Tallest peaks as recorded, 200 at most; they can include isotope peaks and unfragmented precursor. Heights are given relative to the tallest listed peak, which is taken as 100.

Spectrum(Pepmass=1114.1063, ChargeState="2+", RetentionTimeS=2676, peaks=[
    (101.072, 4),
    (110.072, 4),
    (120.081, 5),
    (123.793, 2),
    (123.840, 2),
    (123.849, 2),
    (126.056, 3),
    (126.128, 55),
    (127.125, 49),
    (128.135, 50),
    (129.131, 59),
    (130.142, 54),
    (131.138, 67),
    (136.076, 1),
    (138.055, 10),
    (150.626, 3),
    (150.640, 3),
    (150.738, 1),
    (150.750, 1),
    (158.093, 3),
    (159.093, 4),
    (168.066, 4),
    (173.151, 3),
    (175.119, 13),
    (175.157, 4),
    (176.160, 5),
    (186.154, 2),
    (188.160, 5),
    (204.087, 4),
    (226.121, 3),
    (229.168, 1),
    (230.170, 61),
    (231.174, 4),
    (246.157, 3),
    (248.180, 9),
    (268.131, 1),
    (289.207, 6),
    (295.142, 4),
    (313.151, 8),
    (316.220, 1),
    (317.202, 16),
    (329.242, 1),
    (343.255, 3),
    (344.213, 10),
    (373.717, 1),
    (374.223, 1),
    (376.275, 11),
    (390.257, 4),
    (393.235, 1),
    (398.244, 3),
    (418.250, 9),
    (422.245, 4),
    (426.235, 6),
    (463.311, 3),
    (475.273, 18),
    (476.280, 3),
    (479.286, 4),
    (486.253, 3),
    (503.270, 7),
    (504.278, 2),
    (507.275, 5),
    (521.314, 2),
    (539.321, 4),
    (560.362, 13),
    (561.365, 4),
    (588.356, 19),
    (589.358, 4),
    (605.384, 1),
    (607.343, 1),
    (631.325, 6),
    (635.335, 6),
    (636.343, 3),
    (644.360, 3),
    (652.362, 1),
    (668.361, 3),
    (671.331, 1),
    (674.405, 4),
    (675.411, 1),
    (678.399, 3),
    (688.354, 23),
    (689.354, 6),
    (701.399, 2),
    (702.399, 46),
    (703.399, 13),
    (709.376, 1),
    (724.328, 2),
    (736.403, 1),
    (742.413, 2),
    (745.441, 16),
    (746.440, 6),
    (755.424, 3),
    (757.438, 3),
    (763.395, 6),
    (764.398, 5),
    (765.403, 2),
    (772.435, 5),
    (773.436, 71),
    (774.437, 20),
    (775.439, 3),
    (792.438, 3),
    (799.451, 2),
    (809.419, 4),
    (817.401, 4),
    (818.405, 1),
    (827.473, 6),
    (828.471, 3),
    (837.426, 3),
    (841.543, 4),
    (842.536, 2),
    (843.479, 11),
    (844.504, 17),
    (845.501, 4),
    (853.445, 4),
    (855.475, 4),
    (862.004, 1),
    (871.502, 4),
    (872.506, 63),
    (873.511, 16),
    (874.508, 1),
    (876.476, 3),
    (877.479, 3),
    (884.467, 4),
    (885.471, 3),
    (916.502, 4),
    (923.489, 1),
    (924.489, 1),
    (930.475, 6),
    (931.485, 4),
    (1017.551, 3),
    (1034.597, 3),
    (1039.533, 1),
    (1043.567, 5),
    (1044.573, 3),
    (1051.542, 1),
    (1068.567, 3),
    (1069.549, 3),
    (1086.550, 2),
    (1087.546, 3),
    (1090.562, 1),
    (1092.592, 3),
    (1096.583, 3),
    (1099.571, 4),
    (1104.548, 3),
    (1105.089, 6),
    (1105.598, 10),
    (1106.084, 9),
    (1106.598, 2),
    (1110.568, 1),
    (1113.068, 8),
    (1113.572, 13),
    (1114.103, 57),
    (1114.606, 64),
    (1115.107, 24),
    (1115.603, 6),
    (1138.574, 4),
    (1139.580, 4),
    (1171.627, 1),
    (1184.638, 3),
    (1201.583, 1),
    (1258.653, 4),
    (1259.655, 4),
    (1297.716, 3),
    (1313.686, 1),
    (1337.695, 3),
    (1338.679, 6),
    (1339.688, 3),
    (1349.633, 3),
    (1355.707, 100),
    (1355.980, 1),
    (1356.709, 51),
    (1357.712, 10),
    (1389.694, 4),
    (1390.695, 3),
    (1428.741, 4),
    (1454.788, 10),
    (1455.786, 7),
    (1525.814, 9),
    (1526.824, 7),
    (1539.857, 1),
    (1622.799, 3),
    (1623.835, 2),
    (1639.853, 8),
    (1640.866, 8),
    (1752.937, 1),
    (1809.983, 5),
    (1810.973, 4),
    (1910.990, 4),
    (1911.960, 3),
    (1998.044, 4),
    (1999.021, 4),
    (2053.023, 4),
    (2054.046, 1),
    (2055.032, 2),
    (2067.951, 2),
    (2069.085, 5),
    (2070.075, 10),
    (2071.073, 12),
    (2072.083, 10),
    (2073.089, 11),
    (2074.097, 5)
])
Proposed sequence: (+229.16)-STGLNAVPSQILEGQWAAR [0.99]
Modifications: a TMT 6/10/11-plex tag on the N-terminus | Elemental formula: C95[13C]4H160N27[15N]O30 | Monoisotopic mass: 2226.1960 Da | Bonds covered: 17 of 18 | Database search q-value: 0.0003 | Organism: Homo sapiens | Measured neutral mass: 2226.198 Da
Peak annotations: 175.119 is y1 +R; 246.157 is y2 +A; 503.270 is y4 +WA; 631.325 is y5 +Q; 688.354 is y6 +G; 817.401 is y7 +E; 930.475 is y8 +L; 1043.567 is y9 +I; 1171.627 is y10 +Q; 1258.653 is y11 +S; 1355.707 is y12 +P; 1454.788 is y13 +V; 1525.814 is y14 +A; 1639.853 is y15 +N; 1752.937 is y16 +L; 1809.983 is y17 +G; 317.202 is b1 +(+229.16)-S; 418.250 is b2 +T; 475.273 is b3 +G; 588.356 is b4 +L; 702.399 is b5 +N; 773.436 is b6 +A; 872.506 is b7 +V; 1184.638 is b10 +PSQ; 1297.716 is b11 +I; 1539.857 is b13 +LE; 158.093 is y1-NH3; 486.253 is y4-NH3; 671.331 is y6-NH3; 1337.695 is y12-H2O; 1338.679 is y12-NH3; 755.424 is b6-H2O; 855.475 is b7-NH3; 289.207 is a1; 390.257 is a2; 560.362 is a4; 674.405 is a5; 745.441 is a6; 844.504 is a7; 1105.089 is p-H2O++; 1105.598 is p-NH3++; 1114.103 is p++; 295.142 is int PSQ-H2O; 313.151 is int PSQ; 426.235 is int PSQI; 539.321 is int PSQIL; 668.361 is int PSQILE; 101.072 is immonium Q; 159.093 is immonium W; 230.170 is intact tag; 126.128 is reporter; 127.125 is reporter; 128.135 is reporter; 129.131 is reporter; 130.142 is reporter; 131.138 is reporter; 231.174 is intact tag 13C; 476.280 is b3 13C; 504.278 is y4 13C; 561.365 is a4 13C; 589.358 is b4 13C; 675.411 is a5 13C; 689.354 is y6 13C; 703.399 is b5 13C; 746.440 is a6 13C; 774.437 is b6 13C; 775.439 is b6 13C2; 818.405 is y7 13C; 845.501 is a7 13C; 873.511 is b7 13C; 874.508 is b7 13C2; 931.485 is y8 13C; 1044.573 is y9 13C; 1114.606 is p++ 13C; 1115.107 is p++ 13C2; 1115.603 is p++ 13C3; 1259.655 is y11 13C; 1339.688 is y12-NH3 13C; 1356.709 is y12 13C; 1357.712 is y12 13C2; 1455.786 is y13 13C; 1526.824 is y14 13C; 1640.866 is y15 13C; 1810.973 is y17 13C

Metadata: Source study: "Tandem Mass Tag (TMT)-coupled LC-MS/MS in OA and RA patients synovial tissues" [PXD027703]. The sample is from Homo sapiens. Sample conditions: run type: fraction series; material: synovial tissue; mixed groups: rheumatoid arthritis pools and osteoarthritis pools; extract: high pH reversed-phase peptide fraction. Enzymatic digestion was performed using trypsin. Peptides were fragmented with HCD and the spectra were recorded on Q Exactive.